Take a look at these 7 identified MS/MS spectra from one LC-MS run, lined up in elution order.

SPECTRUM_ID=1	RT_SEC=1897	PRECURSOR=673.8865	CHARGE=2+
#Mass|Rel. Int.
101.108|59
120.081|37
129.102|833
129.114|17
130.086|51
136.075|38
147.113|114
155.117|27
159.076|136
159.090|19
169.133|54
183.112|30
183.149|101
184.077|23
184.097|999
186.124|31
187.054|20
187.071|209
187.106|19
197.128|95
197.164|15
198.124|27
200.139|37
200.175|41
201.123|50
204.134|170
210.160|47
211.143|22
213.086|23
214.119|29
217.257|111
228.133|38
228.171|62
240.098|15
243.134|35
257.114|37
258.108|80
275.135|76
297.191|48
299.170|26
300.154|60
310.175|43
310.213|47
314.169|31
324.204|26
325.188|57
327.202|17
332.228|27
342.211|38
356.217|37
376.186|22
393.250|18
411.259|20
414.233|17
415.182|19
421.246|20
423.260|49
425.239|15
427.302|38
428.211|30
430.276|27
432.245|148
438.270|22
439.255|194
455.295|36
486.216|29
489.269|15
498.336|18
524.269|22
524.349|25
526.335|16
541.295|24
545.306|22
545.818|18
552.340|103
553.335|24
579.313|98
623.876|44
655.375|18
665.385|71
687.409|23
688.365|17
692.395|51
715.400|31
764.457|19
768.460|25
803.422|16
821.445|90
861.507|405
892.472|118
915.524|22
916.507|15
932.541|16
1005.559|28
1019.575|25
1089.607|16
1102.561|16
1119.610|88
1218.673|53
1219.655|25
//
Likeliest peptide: KVNLAELFK(succ)GK - 99%
Formula: C62H103N15O18 | Intensity explained: 40% | Bond coverage: 10 of 10 | From protein: Peroxiredoxin-5, mitochondrial (Prdx5, P99029) | Protein's organism: Mus musculus | Residues whose order the peaks leave open: none
Fragment annotation: 147.113 -> y1, 204.134 -> y2, 432.245 -> y3, 579.313 -> y4, 692.395 -> y5, 821.445 -> y6, 892.472 -> y7, 1005.559 -> y8, 1119.610 -> y9, 1218.673 -> y10, 228.171 -> b2, 342.211 -> b3, 455.295 -> b4, 526.335 -> b5, 655.375 -> b6, 768.460 -> b7, 915.524 -> b8, 129.102 -> y1-H2O, 130.086 -> y1-NH3, 186.124 -> y2-H2O, 187.106 -> y2-NH3, 414.233 -> y3-H2O, 803.422 -> y6-H2O, 1102.561 -> y9-NH3, 210.160 -> b2-H2O, 211.143 -> b2-NH3, 324.204 -> b3-H2O, 325.188 -> b3-NH3, 438.270 -> b4-NH3, 101.108 -> a1, 200.175 -> a2, 427.302 -> a4, 498.336 -> a5, 299.170 -> int(NLA), 314.169 -> int(LAE), 327.202 -> int(VNL), 428.211 -> int(NLAE), 489.269 -> int(LFK(succ)), 120.081 -> F immonium

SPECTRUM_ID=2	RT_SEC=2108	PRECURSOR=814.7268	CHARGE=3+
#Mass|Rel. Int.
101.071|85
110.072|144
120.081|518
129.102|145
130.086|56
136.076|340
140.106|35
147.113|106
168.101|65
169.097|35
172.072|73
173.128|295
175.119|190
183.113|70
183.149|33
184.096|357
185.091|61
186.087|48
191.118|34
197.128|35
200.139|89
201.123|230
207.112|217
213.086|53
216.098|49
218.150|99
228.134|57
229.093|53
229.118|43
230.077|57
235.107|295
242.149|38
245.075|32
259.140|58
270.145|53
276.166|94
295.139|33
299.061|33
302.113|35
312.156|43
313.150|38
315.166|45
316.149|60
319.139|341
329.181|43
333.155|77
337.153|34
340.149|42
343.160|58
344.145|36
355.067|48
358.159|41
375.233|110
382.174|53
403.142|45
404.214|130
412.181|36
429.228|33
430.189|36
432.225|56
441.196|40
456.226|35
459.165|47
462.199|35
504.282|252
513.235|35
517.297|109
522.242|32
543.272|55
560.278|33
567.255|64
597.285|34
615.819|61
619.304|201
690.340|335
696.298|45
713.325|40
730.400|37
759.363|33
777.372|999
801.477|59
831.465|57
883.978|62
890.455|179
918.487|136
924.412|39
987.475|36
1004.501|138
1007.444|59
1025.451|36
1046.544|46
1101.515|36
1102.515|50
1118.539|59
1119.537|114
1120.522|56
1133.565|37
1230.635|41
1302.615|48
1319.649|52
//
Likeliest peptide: YAFGQEK(succ)TVSLNNLSADEVTR - 90%
Formula: C105H164N28O39 | Intensity explained: 60% | Bond coverage: 16 of 20 | From protein: NADH dehydrogenase [ubiquinone] 1 alpha subcomplex subunit 2 (Ndufa2, Q9CQ75) | Protein's organism: Mus musculus | Residues whose order the peaks leave open: Y1-A2, G4-Q5, V9-L11
Fragment annotation: 175.119 -> y1, 276.166 -> y2, 375.233 -> y3, 504.282 -> y4, 619.304 -> y5, 690.340 -> y6, 777.372 -> y7, 890.455 -> y8, 1004.501 -> y9, 1118.539 -> y10, 235.107 -> b2, 382.174 -> b3, 567.255 -> b5, 696.298 -> b6, 924.412 -> b7, 1025.451 -> b8, 513.235 -> b8 2+, 259.140 -> y2-NH3, 759.363 -> y7-H2O, 987.475 -> y9-NH3, 1101.515 -> y10-NH3, 1007.444 -> b8-H2O, 207.112 -> a2, 173.128 -> int(TV-CO), 183.113 -> int(TV-H2O), 186.087 -> int(GQ), 200.139 -> int(LN-CO), 201.123 -> int(TV), 228.134 -> int(LN), 229.093 -> int(NN), 229.118 -> int(EV), 245.075 -> int(DE), 315.166 -> int(SLN), 333.155 -> int(FGQ), 340.149 -> int(EK(succ)-H2O), 344.145 -> int(DEV), 358.159 -> int(EK(succ)), 403.142 -> int(SADE), 462.199 -> int(FGQE), 101.071 -> Q immonium, 120.081 -> F immonium, 136.076 -> Y immonium

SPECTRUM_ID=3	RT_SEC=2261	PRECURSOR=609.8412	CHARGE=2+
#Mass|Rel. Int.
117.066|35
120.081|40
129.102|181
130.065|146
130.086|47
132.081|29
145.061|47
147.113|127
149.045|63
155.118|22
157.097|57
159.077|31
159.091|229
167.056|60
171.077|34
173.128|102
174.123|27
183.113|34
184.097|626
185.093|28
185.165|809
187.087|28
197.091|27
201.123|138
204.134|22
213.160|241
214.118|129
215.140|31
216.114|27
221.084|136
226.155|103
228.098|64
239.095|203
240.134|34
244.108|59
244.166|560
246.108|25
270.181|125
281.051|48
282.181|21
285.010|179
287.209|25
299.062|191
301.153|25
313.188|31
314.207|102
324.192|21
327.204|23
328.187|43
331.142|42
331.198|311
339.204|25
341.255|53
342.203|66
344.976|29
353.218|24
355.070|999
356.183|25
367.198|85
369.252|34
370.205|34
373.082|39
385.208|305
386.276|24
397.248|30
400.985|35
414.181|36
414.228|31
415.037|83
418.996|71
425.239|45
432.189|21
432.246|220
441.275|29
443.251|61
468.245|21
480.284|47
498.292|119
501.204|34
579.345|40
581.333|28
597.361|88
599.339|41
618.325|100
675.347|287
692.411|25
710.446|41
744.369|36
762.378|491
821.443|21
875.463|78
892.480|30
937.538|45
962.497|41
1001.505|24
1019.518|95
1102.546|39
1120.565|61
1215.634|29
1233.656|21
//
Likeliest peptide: VNLAELFK(succ)GK - 90%
Formula: C56H91N13O17 | Intensity explained: 9% | Bond coverage: 6 of 9 | From protein: Peroxiredoxin-5, mitochondrial (Prdx5, P99029) | Protein's organism: Mus musculus | Residues whose order the peaks leave open: V1-N2, E5-F7
Fragment annotation: 147.113 -> y1, 204.134 -> y2, 432.246 -> y3, 821.443 -> y6, 892.480 -> y7, 214.118 -> b2, 327.204 -> b3, 129.102 -> y1-H2O, 130.086 -> y1-NH3, 875.463 -> y7-NH3, 197.091 -> b2-NH3, 120.081 -> F immonium

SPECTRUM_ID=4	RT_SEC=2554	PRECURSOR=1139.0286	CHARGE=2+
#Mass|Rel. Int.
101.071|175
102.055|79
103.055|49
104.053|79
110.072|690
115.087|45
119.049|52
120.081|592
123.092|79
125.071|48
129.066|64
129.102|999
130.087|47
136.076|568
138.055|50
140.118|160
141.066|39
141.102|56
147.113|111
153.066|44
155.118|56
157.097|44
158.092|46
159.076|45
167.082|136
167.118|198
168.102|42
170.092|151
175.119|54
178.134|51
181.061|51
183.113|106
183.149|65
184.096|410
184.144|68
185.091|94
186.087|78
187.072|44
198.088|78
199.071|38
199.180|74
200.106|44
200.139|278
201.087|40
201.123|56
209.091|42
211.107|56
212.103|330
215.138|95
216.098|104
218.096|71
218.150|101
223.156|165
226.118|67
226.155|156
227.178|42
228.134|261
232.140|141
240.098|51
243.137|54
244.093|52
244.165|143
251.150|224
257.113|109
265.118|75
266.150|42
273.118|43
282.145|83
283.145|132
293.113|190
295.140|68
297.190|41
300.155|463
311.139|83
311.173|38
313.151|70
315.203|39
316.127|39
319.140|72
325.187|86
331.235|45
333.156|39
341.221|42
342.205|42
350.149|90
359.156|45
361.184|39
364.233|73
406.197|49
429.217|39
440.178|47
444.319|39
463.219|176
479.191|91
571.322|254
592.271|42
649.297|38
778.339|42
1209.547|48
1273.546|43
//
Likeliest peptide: AK(succ)YWELIYEDC(cam)M(ox)DLIAK - 98%
Formula: C103H153N21O33S2 | Intensity explained: 29% | Bond coverage: 9 of 16 | From protein: Citrate synthase, mitochondrial (Cs, Q9CZU6) | Protein's organism: Mus musculus | Residues whose order the peaks leave open: A1-K2, Y8-D13
Fragment annotation: 147.113 -> y1, 218.150 -> y2, 331.235 -> y3, 444.319 -> y4, 1273.546 -> y10, 300.155 -> b2, 463.219 -> b3, 649.297 -> b4, 778.339 -> b5, 129.102 -> y1-H2O, 130.087 -> y1-NH3, 200.139 -> y2-H2O, 201.123 -> y2-NH3, 1209.547 -> y10-CH4SO, 282.145 -> b2-H2O, 102.055 -> E immonium, 104.053 -> M immonium, 136.076 -> Y immonium

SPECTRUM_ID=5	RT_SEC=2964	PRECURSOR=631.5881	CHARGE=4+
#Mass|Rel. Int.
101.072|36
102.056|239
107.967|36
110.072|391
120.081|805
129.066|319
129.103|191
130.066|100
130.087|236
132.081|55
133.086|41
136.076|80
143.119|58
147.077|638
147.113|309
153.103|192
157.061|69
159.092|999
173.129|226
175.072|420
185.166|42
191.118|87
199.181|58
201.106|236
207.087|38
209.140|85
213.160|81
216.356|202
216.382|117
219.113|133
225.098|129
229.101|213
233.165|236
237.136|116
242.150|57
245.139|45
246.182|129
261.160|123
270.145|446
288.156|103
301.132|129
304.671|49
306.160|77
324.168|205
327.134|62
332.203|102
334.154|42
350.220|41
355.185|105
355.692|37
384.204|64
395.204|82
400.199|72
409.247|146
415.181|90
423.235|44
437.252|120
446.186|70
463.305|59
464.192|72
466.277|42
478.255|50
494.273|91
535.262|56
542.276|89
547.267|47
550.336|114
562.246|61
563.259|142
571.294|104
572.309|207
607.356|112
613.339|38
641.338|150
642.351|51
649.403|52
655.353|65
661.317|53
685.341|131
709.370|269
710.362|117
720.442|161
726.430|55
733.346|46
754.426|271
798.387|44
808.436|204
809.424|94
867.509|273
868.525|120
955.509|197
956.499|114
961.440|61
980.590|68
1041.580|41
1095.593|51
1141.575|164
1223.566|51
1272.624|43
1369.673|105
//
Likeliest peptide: SSLFAVSHVLIPMWFVHYYVK - 99%
Formula: C125H179N27O27S | Intensity explained: 68% | Bond coverage: 13 of 20 | From protein: NADH dehydrogenase [ubiquinone] 1 beta subcomplex subunit 6 (Ndufb6, Q3UIU2) | Protein's organism: Mus musculus | Residues whose order the peaks leave open: F4-L10
Fragment annotation: 147.113 -> y1, 246.182 -> y2, 409.247 -> y3, 572.309 -> y4, 709.370 -> y5, 355.185 -> y5 2+, 808.436 -> y6, 270.145 -> y6 3+, 955.509 -> y7, 478.255 -> y7 2+, 1141.575 -> y8, 571.294 -> y8 2+, 1272.624 -> y9, 1369.673 -> y10, 685.341 -> y10 2+, 175.072 -> b2, 288.156 -> b3, 1041.580 -> b10, 129.103 -> y1-H2O, 130.087 -> y1-NH3, 157.061 -> b2-H2O, 147.077 -> a2, 185.166 -> int(VL-CO), 191.118 -> int(FA-CO), 201.106 -> int(PM-CO), 207.087 -> int(SH-H2O), 209.140 -> int(HV-CO), 213.160 -> int(VL), 219.113 -> int(FA), 225.098 -> int(SH), 229.101 -> int(PM), 233.165 -> int(LF-CO), 237.136 -> int(HV), 261.160 -> int(LF), 301.132 -> int(HY), 306.160 -> int(WF-CO), 324.168 -> int(VSH), 327.134 -> int(YY), 334.154 -> int(WF), 350.220 -> int(HVL), 384.204 -> int(FVH), 395.204 -> int(AVSH), 400.199 -> int(VHY), 415.181 -> int(PMW), 423.235 -> int(VSHV), 437.252 -> int(SHVL), 463.305 -> int(HVLI), 464.192 -> int(HYY), 547.267 -> int(FVHY), 562.246 -> int(PMWF), 563.259 -> int(VHYY), 661.317 -> int(PMWFV), 110.072 -> H immonium, 120.081 -> F immonium, 136.076 -> Y immonium, 159.092 -> W immonium

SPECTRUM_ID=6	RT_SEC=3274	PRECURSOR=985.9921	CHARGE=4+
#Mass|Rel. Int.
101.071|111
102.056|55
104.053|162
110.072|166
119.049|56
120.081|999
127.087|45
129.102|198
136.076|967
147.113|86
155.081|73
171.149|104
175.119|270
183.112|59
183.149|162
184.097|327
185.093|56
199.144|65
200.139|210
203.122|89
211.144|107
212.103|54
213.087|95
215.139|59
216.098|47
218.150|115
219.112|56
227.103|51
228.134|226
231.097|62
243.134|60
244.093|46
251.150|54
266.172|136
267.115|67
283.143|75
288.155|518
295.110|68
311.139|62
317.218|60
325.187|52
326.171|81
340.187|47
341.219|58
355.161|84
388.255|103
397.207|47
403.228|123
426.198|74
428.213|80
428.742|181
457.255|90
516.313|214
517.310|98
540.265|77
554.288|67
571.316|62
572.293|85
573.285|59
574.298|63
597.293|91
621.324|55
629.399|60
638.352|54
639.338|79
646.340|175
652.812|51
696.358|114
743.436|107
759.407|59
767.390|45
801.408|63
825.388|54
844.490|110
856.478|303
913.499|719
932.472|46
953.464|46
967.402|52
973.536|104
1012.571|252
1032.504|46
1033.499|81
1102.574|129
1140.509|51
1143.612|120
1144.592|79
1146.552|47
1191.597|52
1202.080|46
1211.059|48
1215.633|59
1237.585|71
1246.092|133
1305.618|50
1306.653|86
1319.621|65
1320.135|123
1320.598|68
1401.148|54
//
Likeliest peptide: VVDNPIYLSDMGAALTGAESHELQDVLEETNILK(succ)R - 90%
Formula: C170H274N44O61S | Intensity explained: 29% | Bond coverage: 14 of 34 | From protein: Lon protease homolog, mitochondrial (Lonp1, Q8CGK3) | Protein's organism: Mus musculus | Residues whose order the peaks leave open: D3-N4, P5-I6, L8-L15, T16-S20, H21-L27
Fragment annotation: 175.119 -> y1, 403.228 -> y2, 516.313 -> y3, 629.399 -> y4, 743.436 -> y5, 844.490 -> y6, 973.536 -> y7, 325.187 -> y7 3+, 1102.574 -> y8, 646.340 -> y15 3+, 1191.597 -> y20 2+, 199.144 -> b2, 428.213 -> b4, 638.352 -> b6, 801.408 -> b7, 621.324 -> b6-NH3, 1305.618 -> b25-NH3 2+, 171.149 -> a2, 341.219 -> int(NIL), 426.198 -> int(VDNP), 101.071 -> Q immonium, 102.056 -> E immonium, 104.053 -> M immonium, 110.072 -> H immonium, 136.076 -> Y immonium

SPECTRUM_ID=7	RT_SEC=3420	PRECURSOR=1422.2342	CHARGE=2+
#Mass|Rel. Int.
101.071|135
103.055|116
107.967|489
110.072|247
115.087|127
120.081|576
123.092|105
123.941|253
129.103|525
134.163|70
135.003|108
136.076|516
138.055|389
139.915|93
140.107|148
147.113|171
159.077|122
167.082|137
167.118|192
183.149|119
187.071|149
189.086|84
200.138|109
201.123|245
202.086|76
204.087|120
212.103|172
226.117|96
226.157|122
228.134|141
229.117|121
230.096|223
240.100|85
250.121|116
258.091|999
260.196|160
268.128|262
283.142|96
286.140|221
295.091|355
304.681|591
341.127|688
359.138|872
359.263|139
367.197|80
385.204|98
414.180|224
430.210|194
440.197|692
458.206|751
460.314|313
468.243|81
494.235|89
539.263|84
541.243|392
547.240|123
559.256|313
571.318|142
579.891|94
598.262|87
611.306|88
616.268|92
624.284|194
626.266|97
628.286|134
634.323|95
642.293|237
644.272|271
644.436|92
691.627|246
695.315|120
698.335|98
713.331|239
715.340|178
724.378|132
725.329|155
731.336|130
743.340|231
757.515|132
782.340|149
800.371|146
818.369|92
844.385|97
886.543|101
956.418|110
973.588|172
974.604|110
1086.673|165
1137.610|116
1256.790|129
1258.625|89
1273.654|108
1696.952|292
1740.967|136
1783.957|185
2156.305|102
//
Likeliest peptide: GEVPC(cam)TVTTASPLDDAVLSELK(succ)TVLK - 90%
Formula: C123H207N29O45S | Intensity explained: 16% | Bond coverage: 10 of 25 | From protein: ATP synthase peripheral stalk subunit OSCP, mitochondrial (Atp5po, Q9DB20) | Protein's organism: Mus musculus | Residues whose order the peaks leave open: G1-E2, P4-T6, T9-S11, P12-K22
Fragment annotation: 147.113 -> y1, 260.196 -> y2, 359.263 -> y3, 460.314 -> y4, 1740.967 -> y15, 187.071 -> b2, 286.140 -> b3, 644.272 -> b6, 743.340 -> b7, 844.385 -> b8, 129.103 -> y1-H2O, 268.128 -> b3-H2O, 626.266 -> b6-H2O, 725.329 -> b7-H2O, 159.077 -> a2, 715.340 -> a7

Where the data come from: The sample was prepared from Mus musculus. Brain tissue lysed in urea buffer with nicotinamide and trichostatin A, trypsin-digested, succinyllysine peptides enriched with antibody beads, C18 ZipTip desalting; EASY-nLC 1200 reverse-phase gradient, Q Exactive HF(-X) data-dependent HCD, label-free quantification. The proteins were cleaved with trypsin. Fragment spectra were generated by HCD and measured on Q Exactive HF.